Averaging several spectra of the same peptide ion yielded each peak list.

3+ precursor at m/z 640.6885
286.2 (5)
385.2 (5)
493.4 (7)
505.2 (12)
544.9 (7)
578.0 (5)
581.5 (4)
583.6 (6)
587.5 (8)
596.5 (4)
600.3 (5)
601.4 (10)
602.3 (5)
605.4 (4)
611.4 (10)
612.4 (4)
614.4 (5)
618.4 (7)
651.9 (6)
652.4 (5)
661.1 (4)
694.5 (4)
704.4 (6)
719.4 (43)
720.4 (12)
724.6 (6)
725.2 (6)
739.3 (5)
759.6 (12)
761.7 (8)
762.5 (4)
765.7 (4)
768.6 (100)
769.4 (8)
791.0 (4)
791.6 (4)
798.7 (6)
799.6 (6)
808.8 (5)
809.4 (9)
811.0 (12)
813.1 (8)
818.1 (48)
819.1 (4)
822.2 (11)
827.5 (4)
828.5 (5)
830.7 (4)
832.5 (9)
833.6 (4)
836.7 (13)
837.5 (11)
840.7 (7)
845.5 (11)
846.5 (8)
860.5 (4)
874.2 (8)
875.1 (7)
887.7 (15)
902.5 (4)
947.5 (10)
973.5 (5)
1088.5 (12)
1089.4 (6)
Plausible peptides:
- GDLVSKPYIDITLNLMK (99%)
Chemical formula: C87H146N20O26S | Theoretical neutral mass: 1919.0438 Da | Matched intensity: 57% | Protein's organism: Escherichia coli | Order not shown by the fragments: G1-L3, S5-K6, P7-Y8, N14-L15
Fragment assignments:
| m/z | ion |
|---|---|
| 768.6 | y13^2+ |
| 818.1 | y14^2+ |
| 719.4 | y6 |
| 887.7 | b16^2+ |
| 505.2 | y4 |
| 1088.5 | b10 |
| 759.6 | y13-H2O^2+ |
| 720.4 | y6 iso1 |
| 822.2 | b15^2+ |
| 601.4 | b11^2+ or y5-NH3 |
| 947.5 | y8 |
| 832.5 | y7 |
| 809.4 | y14-NH3^2+ or y14-H2O^2+ |
| 618.4 | y5 |
| 544.9 | b10^2+ |
| 1089.4 | b10 iso1 |
| 973.5 | b9 |
| 286.2 | b3 |
| 385.2 | b4 |
| 833.6 | y7 iso1 |
| 860.5 | b8 |
| 661.1 | y11^2+ |

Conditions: The sample comes from Escherichia coli. Fragmentation was done with CID. Fragment m/z values are accurate only to about 0.5.